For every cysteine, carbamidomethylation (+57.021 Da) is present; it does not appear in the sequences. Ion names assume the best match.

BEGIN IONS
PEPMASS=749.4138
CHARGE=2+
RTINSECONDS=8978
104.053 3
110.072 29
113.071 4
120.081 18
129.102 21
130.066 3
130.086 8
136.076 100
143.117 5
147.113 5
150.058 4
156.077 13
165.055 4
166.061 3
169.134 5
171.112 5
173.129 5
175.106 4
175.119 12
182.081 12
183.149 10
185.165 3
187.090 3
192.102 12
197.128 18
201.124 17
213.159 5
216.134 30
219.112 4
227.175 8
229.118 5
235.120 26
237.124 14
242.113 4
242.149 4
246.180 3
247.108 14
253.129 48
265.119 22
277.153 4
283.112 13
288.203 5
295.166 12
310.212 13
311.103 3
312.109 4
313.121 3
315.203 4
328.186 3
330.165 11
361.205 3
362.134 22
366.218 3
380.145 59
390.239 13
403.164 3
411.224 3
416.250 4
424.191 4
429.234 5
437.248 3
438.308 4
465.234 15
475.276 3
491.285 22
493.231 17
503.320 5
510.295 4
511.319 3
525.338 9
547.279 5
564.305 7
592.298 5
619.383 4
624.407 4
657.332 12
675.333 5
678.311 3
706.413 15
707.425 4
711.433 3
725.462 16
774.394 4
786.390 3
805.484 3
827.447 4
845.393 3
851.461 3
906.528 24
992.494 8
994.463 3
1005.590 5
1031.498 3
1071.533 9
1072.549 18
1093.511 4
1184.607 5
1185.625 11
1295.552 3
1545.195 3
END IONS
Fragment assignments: 182.081: y1 +Y; 295.166: y2 +I; 491.285: y4 +PV; 619.383: y5 +K; 706.413: y6 +S; 805.484: y7 +V; 906.528: y8 +T; 1005.590: y9 +V; 265.119: b2 +YT; 380.145: b3 +D; 493.231: b4 +L; 592.298: b5 +V; 277.153: y2-18; 247.108: b2-18; 362.134: b3-18; 675.333: b6-18; 237.124: a2; 465.234: a4; 564.305: a5; 310.212: internal PVI; 315.203: internal VSK; 328.186: internal DLV; 330.165: internal TDL; 416.250: internal TVSK; 429.234: internal TDLV; 438.308: internal KPVI; 136.076: immonium Y
Leading candidate: YTDLVTVSKPVIY (prob. 0.99)
Mods: none | Formula: C71H112N14O21 | Share of listed intensity explained: 43% | Protein match: Ras GTPase-activating-like protein IQGAP2 (IQGAP2, Q13576) | Position in protein: 1197-1209 | Neutral mass: 1496.813 Da

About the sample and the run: The analysed material came from Homo sapiens. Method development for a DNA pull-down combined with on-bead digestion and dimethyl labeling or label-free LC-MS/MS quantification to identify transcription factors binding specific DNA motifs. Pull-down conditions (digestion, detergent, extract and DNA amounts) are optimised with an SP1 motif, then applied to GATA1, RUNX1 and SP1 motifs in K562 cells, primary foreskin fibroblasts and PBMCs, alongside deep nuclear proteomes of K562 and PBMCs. Sample conditions: material: peripheral blood mononuclear cell nuclear extract; treatment: none (nuclear proteome); extract: nuclear extract, FASP digest; method: label-free, SAX fractionation; fraction: SAX pH 5. Fragmentation | HCD.